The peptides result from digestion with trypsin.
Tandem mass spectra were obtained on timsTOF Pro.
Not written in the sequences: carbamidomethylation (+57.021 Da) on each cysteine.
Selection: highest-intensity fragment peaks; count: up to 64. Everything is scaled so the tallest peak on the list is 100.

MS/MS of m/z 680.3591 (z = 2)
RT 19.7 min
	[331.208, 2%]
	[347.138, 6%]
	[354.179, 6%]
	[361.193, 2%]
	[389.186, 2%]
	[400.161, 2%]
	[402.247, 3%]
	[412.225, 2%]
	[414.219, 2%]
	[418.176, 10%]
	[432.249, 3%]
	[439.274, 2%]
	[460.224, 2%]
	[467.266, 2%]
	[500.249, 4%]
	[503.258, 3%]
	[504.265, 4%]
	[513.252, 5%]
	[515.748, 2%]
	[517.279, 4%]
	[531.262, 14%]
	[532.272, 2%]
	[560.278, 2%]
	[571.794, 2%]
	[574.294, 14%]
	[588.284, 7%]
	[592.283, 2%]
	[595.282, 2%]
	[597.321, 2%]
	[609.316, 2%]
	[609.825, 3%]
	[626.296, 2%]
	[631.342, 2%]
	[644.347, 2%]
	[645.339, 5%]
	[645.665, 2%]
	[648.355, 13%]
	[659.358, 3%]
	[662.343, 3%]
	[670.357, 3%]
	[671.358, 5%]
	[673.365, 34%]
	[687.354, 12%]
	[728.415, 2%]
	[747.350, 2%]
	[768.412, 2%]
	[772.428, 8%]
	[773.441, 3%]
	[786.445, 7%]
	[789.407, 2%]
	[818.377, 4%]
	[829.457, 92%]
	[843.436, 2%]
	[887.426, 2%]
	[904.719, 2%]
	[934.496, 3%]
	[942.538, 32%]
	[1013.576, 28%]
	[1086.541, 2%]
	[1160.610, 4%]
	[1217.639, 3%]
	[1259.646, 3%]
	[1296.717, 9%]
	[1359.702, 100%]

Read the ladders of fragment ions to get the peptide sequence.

The precursor sits at m/z 680.3591 with charge 2+, so the neutral mass is 1358.704 Da.

The y-ion series, read from the C-terminus, with a start of 19.018 (water plus a proton):
y 331.208: +312.190 = possibly R + R
y 402.247: +71.039 = A
y 517.279: +115.032 = D
y 574.294: +57.015 = G
y 673.365: +99.071 = V
y 772.428: +99.063 = V
y 829.457: +57.029 = G
y 942.538: +113.081 = L/I
y 1013.576: +71.038 = A
y 1160.610: +147.034 = M(+15.99)
y 1217.639: +57.029 = G
Step from the last y ion to MH+: 142.07 = possibly A + A

From a start of one proton (1.007), the b ions read from the N-terminal end:
b 347.138: +346.131 = a gap that this step does not resolve
b 418.176: +71.038 = A
b 531.262: +113.086 = L/I
b 588.284: +57.022 = G
b 687.354: +99.070 = V
b 843.436: +156.082 = a gap that could be R, or G + V
b 1086.541: +243.105 = a gap that could be D + K, or D + Q, or E + N, or G + W
What is left from the last b ion to MH+ less water: 255.16 = a gap that could be R + V

Across the two ladders, b 1086.541 to the complement of y 331.208: 57.03 = G

What the steps support is <gap 142.07>GM(+15.99)ALGVVGDAG<gap 255.16>; they leave the rest open. I and L are not distinguished.

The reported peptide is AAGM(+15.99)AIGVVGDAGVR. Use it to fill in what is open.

142.07: AA, 142.074 by calculation
255.16: VR, 255.170 by calculation
The whole peptide comes to 1358.698 Da, against 1358.704 measured.

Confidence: very high, 99%
Identified fragments: y_3 331.208, b_4 347.138, b_5-CH4SO 354.179, int(GM(+15.99)AI) 389.186, b_5-H2O 400.161, y_4 402.247, b_5 418.176, b_6-CH4SO 467.266, y_5-NH3 500.249, b_6-H2O 513.252, y_5 517.279, b_6 531.262, y_12-H2O++ 571.794, y_6 574.294, b_7 588.284, y_13++ 609.316, parent-CH4SO++ 648.355, a_8 659.358, parent-H2O++ 671.358, y_7 673.365, b_8 687.354, b_9-H2O 768.412, y_8 772.428, y_9 829.457, b_10 843.436, y_10 942.538, y_11 1013.576, b_13 1086.541, y_12 1160.610, y_13 1217.639, parent 1359.702